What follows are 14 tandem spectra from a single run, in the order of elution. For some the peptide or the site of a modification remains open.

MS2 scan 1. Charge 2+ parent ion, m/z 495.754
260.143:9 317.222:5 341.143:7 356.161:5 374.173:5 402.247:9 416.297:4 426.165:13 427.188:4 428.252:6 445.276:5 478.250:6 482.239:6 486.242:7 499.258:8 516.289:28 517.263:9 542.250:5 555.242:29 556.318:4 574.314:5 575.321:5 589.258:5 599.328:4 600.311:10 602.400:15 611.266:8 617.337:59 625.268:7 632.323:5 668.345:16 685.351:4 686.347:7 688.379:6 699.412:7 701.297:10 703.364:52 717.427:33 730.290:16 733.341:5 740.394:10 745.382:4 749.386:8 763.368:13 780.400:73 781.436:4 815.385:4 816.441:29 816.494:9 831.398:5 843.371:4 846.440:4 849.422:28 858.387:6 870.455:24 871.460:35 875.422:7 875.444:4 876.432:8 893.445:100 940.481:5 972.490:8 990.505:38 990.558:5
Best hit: C(pam)LEEQGLK
Match confidence: 90%
Ions assigned:
a2+: 260.143
y3+: 317.222
y4-NH3+: 428.252
y4+: 445.276
y5-H2O+: 556.318
y5+: 574.314
y6-H2O+: 685.351
y6-NH3+: 686.347
y6+: 703.364
y7+: 816.441

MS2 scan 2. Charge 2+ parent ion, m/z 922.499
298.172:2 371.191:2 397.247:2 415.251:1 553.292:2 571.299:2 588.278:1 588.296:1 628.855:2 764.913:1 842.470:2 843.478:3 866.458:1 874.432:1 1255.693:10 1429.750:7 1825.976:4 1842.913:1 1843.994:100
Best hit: LTTVC(pam)PTSKPQTQGLAK
Match confidence: 90%
Ions assigned:
b3-H2O+: 298.172
b4-H2O+: 397.247
b4+: 415.251
b5-H2O+: 571.299
y14++: 764.913
y8+: 842.470
b8+: 874.432
y12+: 1255.693
y13+: 1429.750
parent+: 1843.994

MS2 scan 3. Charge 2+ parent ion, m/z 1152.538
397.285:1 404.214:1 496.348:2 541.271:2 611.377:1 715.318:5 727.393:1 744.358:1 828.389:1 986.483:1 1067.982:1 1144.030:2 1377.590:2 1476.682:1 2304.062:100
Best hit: VAILVDDMADTC(pam)GTIC(pam)HAADK
Match confidence: 90%
Ions assigned:
b4+: 397.285
y4+: 404.214
b5+: 496.348
y5+: 541.271
b6+: 611.377
y6+: 715.318
y7+: 828.389
y9+: 986.483
parent-NH3++: 1144.030
b14+: 1476.682
parent+: 2304.062

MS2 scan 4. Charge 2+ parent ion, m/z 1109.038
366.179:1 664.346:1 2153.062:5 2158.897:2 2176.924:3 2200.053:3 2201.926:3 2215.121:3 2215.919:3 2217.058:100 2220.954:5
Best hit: LHDINAQM(ox)VEDQGFLDSLR
Match confidence: 60%
Ions assigned:
b3+: 366.179
b6+: 664.346
parent+: 2217.058

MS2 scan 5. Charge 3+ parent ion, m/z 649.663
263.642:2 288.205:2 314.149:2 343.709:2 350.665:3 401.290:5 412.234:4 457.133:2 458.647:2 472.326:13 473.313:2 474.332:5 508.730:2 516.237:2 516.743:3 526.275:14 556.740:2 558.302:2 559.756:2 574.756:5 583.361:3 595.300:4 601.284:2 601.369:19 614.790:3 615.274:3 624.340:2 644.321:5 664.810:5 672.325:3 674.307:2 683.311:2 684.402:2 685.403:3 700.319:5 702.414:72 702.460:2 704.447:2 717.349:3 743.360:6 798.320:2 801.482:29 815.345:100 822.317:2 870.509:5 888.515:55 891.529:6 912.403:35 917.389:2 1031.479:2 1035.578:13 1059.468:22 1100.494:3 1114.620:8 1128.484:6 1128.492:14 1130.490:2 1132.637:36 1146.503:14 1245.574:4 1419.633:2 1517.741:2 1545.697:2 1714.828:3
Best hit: RPSANC(pam)DPFSVTEALIR
Match confidence: 99%
Ions assigned:
b5++: 263.642
y2+: 288.205
b6++: 350.665
y3+: 401.290
b4+: 412.234
y4+: 472.326
b5+: 526.275
y10-NH3++: 558.302
y5-H2O+: 583.361
y5+: 601.369
y11++: 624.340
b12-H2O++: 664.810
a6+: 672.325
y6-H2O+: 684.402
b6+: 700.319
y6+: 702.414
b7-NH3+: 798.320
y7+: 801.482
b7+: 815.345
y8-H2O+: 870.509
y8+: 888.515
b8+: 912.403
a9+: 1031.479
y9+: 1035.578
b9+: 1059.468
y10-H2O+: 1114.620
b10-H2O+: 1128.492
y10+: 1132.637
b10+: 1146.503
b11+: 1245.574
y13-H2O+: 1517.741

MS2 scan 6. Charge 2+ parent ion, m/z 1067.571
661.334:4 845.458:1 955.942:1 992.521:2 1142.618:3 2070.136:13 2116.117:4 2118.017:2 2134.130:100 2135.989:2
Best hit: VAIQLNDTHPSLAIPELM(ox)R
Match confidence: 60%
Ions assigned:
y5+: 661.334
y7+: 845.458
b9+: 992.521
y10+: 1142.618
parent+: 2134.130

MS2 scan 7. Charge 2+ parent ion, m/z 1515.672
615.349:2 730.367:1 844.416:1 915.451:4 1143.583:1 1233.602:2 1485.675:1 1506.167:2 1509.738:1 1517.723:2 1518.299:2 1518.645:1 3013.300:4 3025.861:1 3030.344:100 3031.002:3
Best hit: SDFEENGSM(ox)DNVC(pam)LFLNLANDPTIER
Match confidence: 60%
Ions assigned:
y5+: 615.349
y6+: 730.367
y7+: 844.416
y8+: 915.451
parent+: 3030.344

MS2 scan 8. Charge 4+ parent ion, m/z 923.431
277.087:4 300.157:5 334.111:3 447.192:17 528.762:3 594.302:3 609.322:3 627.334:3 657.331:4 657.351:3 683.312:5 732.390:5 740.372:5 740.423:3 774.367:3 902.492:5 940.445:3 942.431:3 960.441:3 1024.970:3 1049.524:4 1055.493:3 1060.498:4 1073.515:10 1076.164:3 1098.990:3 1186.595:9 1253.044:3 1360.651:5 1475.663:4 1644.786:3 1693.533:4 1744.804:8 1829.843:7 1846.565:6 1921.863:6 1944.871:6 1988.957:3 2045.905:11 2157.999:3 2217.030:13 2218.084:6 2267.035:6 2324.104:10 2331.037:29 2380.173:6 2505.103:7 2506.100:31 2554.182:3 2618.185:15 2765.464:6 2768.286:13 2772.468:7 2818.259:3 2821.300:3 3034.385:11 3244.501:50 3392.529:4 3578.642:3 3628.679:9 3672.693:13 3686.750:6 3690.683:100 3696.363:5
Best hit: IGEM(ox)PLTDSILC(pam)DGLTDAFHNC(pam)HM(ox)GITAENVAK
Match confidence: 99%
Ions assigned:
int(EM(ox)): 277.087
b3+: 300.157
b4+: 447.192
int(PLTDSI): 627.334
b6+: 657.331
y7+: 732.390
b7-H2O+: 740.372
y9+: 902.492
b9-H2O+: 942.431
b9+: 960.441
y10+: 1049.524
b10-H2O+: 1055.493
b10+: 1073.515
b11+: 1186.595
b22++: 1253.044
b12+: 1360.651
b13+: 1475.663
y16+: 1829.843
y17+: 1944.871
y18+: 2045.905
b20+: 2217.030
y21-CH4SO+: 2267.035
b21+: 2331.037
b22+: 2505.103
y23-CH4SO+: 2554.182
y23+: 2618.185
y25+: 2818.259
y27+: 3034.385
y29+: 3244.501
parent+: 3690.683

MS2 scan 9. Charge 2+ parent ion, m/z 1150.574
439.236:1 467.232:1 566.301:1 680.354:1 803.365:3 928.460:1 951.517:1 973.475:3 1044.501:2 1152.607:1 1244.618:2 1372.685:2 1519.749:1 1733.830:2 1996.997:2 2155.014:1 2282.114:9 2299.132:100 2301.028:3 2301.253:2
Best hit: VGFYVNTFQSIAGLEENFHK
Match confidence: 90%
Ions assigned:
a4+: 439.236
b4+: 467.232
b5+: 566.301
y6+: 803.365
b8+: 928.460
y8+: 973.475
y9+: 1044.501
y11+: 1244.618
y12+: 1372.685
y13+: 1519.749
y17+: 1996.997

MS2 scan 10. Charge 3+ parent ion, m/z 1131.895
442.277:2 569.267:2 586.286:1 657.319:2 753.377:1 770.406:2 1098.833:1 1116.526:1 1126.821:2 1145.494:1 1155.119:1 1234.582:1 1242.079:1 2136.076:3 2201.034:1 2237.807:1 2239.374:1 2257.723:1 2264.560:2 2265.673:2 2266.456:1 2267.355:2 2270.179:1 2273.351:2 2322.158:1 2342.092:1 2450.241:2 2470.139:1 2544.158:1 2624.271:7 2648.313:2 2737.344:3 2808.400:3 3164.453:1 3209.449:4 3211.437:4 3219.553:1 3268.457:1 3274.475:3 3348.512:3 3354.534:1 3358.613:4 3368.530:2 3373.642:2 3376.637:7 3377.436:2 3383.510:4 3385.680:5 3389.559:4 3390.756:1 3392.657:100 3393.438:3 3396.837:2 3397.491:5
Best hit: ETGANLAIC(pam)QWGFDDEANHLLLQNNLPAVR
Match confidence: 90%
Ions assigned:
y4+: 442.277
b6+: 586.286
b7+: 657.319
b8-NH3+: 753.377
b8+: 770.406
b22++: 1242.079
y19+: 2136.076
y20+: 2322.158
y21+: 2450.241
y22+: 2624.271
y23+: 2737.344
y24+: 2808.400
b29+: 3219.553

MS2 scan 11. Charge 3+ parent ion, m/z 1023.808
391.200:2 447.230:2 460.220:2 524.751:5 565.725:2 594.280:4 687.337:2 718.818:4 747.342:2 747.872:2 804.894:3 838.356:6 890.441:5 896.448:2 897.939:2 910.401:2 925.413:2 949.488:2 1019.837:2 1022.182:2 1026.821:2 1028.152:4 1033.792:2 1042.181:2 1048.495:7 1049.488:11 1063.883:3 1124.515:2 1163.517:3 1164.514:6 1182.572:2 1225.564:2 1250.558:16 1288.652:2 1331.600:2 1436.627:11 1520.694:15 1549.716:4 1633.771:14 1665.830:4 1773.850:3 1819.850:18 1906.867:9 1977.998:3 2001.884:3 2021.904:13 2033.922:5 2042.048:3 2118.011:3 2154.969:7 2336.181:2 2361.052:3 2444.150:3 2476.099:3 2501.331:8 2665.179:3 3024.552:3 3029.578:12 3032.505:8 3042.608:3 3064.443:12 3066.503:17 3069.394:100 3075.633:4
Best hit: FKEPPAYGPMC(pam)DILWSDPLEDFGNEK
Match confidence: 90%
Ions assigned:
y9++: 524.751
y5+: 594.280
y12++: 718.818
y7+: 838.356
b8+: 890.441
y9+: 1048.495
y10+: 1163.517
y11+: 1250.558
b23-H2O++: 1331.600
y12+: 1436.627
b13+: 1520.694
y13+: 1549.716
b14+: 1633.771
b15+: 1819.850
b16+: 1906.867
b17+: 2021.904
b20+: 2361.052
b21+: 2476.099
y23+: 2665.179
parent+: 3069.394

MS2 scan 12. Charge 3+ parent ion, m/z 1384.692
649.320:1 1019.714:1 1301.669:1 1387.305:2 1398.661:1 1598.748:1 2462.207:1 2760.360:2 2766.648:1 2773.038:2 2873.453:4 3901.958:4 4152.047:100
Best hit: SYPGSQLDILIDQGKDDQFLLDGQLLPDNFIAAC(pam)TEK
Match confidence: 60%
Ions assigned:
b22+: 2462.207
b25+: 2760.360
b26+: 2873.453
y35+: 3901.958
parent+: 4152.047

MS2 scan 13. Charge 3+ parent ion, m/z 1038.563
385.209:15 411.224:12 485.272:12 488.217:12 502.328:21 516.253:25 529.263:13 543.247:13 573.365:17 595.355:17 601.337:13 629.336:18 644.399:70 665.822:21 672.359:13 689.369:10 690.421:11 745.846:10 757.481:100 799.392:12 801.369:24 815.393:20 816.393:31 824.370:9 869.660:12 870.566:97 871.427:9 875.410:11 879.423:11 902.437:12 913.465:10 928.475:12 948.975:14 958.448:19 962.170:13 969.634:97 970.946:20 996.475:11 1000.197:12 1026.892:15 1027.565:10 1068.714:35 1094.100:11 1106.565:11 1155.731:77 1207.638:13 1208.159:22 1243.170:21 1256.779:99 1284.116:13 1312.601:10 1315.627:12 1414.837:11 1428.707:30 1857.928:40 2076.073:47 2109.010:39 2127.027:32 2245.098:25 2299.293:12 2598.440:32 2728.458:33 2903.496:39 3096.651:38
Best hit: VLC(pam)ELADLQDKEVGDGTTSVVIIAAELLK
Match confidence: 99%
Ions assigned:
int(IAAE): 385.209
int(LQDK): 485.272
int(C(pam)ELA): 488.217
y4+: 502.328
b4+: 516.253
y5+: 573.365
a5+: 601.337
b5+: 629.336
y6+: 644.399
y7+: 757.481
b7+: 815.393
y8+: 870.566
b8+: 928.475
y9+: 969.634
y10+: 1068.714
y11+: 1155.731
y23++: 1207.638
y24++: 1243.170
y12+: 1256.779
y14+: 1414.837
b12+: 1428.707
b20-H2O+: 2127.027
y22+: 2299.293
y25+: 2598.440

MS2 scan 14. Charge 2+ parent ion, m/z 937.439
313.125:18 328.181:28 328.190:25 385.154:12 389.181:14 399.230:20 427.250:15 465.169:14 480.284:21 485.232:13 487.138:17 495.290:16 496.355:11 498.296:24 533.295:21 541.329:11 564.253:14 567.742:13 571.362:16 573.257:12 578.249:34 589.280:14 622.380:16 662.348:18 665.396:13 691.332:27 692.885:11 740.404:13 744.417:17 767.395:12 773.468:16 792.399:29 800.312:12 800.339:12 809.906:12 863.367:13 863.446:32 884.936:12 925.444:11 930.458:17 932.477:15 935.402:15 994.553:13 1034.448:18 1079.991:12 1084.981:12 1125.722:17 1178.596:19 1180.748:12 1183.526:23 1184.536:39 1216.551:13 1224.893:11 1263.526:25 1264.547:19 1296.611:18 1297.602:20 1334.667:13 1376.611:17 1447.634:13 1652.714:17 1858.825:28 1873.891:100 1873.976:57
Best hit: AYDDLLDEFMQAVTDK
Match confidence: 90%
Ions assigned:
b4+: 465.169
y5+: 533.295
b5+: 578.249
b6+: 691.332
y7+: 792.399
b8+: 935.402
y10+: 1183.526
y11+: 1296.611

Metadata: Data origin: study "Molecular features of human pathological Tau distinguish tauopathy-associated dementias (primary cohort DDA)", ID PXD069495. Species: Homo sapiens. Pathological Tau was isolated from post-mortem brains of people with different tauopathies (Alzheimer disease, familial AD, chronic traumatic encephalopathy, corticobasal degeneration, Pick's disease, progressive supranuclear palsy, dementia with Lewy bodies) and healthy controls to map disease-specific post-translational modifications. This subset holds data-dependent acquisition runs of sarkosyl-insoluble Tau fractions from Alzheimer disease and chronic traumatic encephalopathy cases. Sample conditions: material: cerebral cortex; clinical group: chronic traumatic encephalopathy; extract: sarkosyl-insoluble fraction. Protease used: trypsin. Instrument for these spectra: timsTOF Pro.